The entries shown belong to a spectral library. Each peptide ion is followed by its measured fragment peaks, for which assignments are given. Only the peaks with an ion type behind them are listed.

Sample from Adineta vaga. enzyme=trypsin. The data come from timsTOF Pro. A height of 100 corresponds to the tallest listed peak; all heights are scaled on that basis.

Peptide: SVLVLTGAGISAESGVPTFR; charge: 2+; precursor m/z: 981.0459
300.192 [35] b3
371.267 [13] a4
399.262 [48] b4
484.352 [7] a5
494.336 [6] b5-H2O
512.344 [29] b5
520.290 [100] y4
595.380 [23] b6-H2O
613.391 [27] b6
619.357 [13] y5
652.405 [17] b7-H2O
670.418 [8] b7
676.376 [31] y6
723.446 [12] b8-H2O
741.446 [13] b8
763.411 [26] y7
798.470 [36] b9
892.451 [26] y8
893.548 [5] b10-H2O
911.553 [11] b10
963.496 [35] y9
1050.521 [88] y10
1163.611 [12] y11
1220.625 [66] y12
1291.660 [20] y13
1348.688 [43] y14
1449.732 [35] y15
1562.822 [20] y16
Confidence: 0.99

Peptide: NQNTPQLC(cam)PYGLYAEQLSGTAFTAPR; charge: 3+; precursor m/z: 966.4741
272.171 [19] y2
343.211 [11] y3
444.257 [14] y4
458.199 [26] b4
591.328 [24] y5
662.363 [22] y6
665.329 [10] internal-PYGLYA
683.316 [10] b6
763.410 [20] y7
778.390 [7] b7-H2O
779.369 [14] b7-NH3
796.396 [55] b7
820.429 [62] y8
889.448 [7] y9-H2O
907.463 [100] y9
938.406 [28] b8-H2O
956.422 [35] b8
1020.547 [37] y10
1148.603 [21] y11
1273.566 [24] b11
1277.636 [18] y12
1348.691 [10] y13
1549.712 [12] b13
1941.969 [13] y18
1990.936 [10] b17
2102.000 [20] y19
2440.201 [27] y22
Confidence: 0.99

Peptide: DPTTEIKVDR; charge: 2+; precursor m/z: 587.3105
213.089 [2] b2
314.136 [5] b3
389.214 [5] y3
397.173 [4] b4-H2O
517.310 [12] y4
520.791 [2] y9-H2O(2+)
526.216 [4] b5-H2O
529.799 [36] y9(2+)
542.283 [2] internal-PTTEI
544.227 [5] b5
578.306 [4] precursor-H2O(2+)
613.367 [1] y5-NH3
630.393 [14] y5
741.431 [2] y6-H2O
759.439 [21] y6
842.472 [5] y7-H2O
860.484 [28] y7
943.522 [8] y8-H2O
961.530 [19] y8
1173.615 [100] precursor
Confidence: 0.99

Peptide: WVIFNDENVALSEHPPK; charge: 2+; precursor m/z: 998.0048
258.160 [4] a2
286.156 [2] b2
341.220 [2] y3
399.238 [2] b3
478.275 [2] y4
694.354 [3] y6
775.378 [1] b6
807.439 [1] y7
878.474 [3] y8
1091.574 [1] y10
1220.633 [3] y11
1335.665 [1] y12
1449.700 [2] y13
1596.765 [5] y14
1709.853 [6] y15
1994.995 [100] precursor
Confidence: 0.99